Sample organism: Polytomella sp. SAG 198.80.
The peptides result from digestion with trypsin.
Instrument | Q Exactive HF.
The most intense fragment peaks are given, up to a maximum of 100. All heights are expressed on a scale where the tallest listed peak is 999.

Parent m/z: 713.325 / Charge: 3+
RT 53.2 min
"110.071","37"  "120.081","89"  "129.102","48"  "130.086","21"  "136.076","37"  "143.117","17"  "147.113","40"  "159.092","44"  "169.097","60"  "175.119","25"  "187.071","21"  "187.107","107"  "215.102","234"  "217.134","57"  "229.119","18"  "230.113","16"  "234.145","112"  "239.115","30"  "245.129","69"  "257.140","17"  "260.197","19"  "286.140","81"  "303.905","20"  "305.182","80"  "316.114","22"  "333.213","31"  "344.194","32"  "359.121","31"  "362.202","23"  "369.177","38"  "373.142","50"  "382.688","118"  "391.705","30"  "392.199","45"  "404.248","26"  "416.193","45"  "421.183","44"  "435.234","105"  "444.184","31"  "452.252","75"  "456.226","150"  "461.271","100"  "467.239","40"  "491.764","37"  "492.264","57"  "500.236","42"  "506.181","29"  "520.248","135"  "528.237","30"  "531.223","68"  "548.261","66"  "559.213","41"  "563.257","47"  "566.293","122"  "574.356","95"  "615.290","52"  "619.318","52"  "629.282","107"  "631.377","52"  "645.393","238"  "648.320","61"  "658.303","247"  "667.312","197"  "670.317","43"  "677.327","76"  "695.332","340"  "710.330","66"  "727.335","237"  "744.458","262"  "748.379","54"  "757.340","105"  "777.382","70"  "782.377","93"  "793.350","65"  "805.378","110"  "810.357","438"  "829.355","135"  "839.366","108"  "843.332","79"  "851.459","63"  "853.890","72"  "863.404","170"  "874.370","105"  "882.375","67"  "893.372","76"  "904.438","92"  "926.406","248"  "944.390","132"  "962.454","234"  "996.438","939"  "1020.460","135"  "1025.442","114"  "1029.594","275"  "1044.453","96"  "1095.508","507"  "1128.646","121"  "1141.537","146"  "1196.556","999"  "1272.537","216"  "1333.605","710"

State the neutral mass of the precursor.
Applying (m/z − 1.00728) × 3 yields 2136.953 Da.

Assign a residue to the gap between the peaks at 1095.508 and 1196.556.
The step is 101.048; threonine (T) has residue mass 101.048 and matches it.

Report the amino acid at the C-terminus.
K, lysine.

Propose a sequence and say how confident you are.
VDAEGWFHTVWDENFASK
Match probability: 0.99

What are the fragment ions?
H immonium at 110.071; F immonium at 120.081; y1-H2O+ at 129.102; y1-NH3+ at 130.086; y1+ at 147.113; W immonium at 159.092; int. DA at 187.071; a2+ at 187.107; b2+ at 215.102; y2+ at 234.145; int. HT at 239.115; b3+ at 286.140; y3+ at 305.182; int. DAE at 316.114; int. DEN at 359.121; int. AEGW at 444.184; y4+ at 452.252; int. GWFH at 528.237; y9++ at 548.261; y5+ at 566.293; y11-H2O++ at 658.303; y11++ at 667.312; y6-H2O+ at 677.327; y6+ at 695.332; y7+ at 810.357; y14-NH3++ at 853.890; y8+ at 996.438; b9-H2O+ at 1025.442; y9+ at 1095.508; y10+ at 1196.556; y11+ at 1333.605
Probable second peptide in the scan: FPFVPGHEVVGEVVAIGASVK (3+, m/z 713.39): b2+ at 245.129; y3+ at 333.213; b3+ at 392.199; y4+ at 404.248; y5+ at 461.271; y6+ at 574.356; y7+ at 645.393; y8+ at 744.458; y11+ at 1029.594